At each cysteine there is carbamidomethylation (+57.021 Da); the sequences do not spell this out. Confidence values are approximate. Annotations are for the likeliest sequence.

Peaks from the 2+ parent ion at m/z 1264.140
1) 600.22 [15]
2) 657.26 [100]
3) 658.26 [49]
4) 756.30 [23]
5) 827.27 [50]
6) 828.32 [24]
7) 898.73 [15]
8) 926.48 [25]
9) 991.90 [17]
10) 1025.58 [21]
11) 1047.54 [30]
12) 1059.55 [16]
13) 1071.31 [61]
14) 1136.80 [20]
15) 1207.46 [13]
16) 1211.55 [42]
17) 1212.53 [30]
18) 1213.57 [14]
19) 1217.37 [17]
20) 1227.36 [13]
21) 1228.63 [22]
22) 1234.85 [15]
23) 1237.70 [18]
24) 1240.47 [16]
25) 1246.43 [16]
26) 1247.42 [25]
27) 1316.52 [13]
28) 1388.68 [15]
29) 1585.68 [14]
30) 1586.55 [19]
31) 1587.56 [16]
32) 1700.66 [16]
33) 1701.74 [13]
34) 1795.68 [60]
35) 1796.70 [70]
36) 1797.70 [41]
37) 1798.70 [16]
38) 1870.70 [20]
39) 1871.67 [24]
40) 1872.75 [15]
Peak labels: 600.22 [y6], 657.26 [y7 +G], 756.30 [y8 +V], 827.27 [y9 +A], 926.48 [y10 +V], 1025.58 [y11 +V], 1211.55 [y13 +GE], 1795.68 [y19], 898.73 [y19^2], 1071.31 [y22^2 +PFT], 1136.80 [y23^2 +M], 1228.63 [y25^2 +PS], 1217.37 [b12], 1316.52 [b13 +V], 1700.66 [b17], 1870.70 [b19 +AV], 658.26 [y7 isotope], 828.32 [y9 isotope], 1212.53 [y13 isotope], 1701.74 [b17 isotope], 1796.70 [y19 isotope], 1871.67 [b19 isotope]
Candidate: APSMPFTPGMEAVGEVVAVGPGLTGR
Reliability: 0.90
Modified residues: none; Formula: C111H179N29O34S2; Explained intensity: 69%; Bond coverage: 12 of 25; Order not fixed by the main ion series: P2-S3, P5-T7, P8-A12, G14-E15, P21-R26

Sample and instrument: Proteins were subjected to digestion with trypsin. Dissociation method: CID. Fragment tolerance: 0.5 m/z.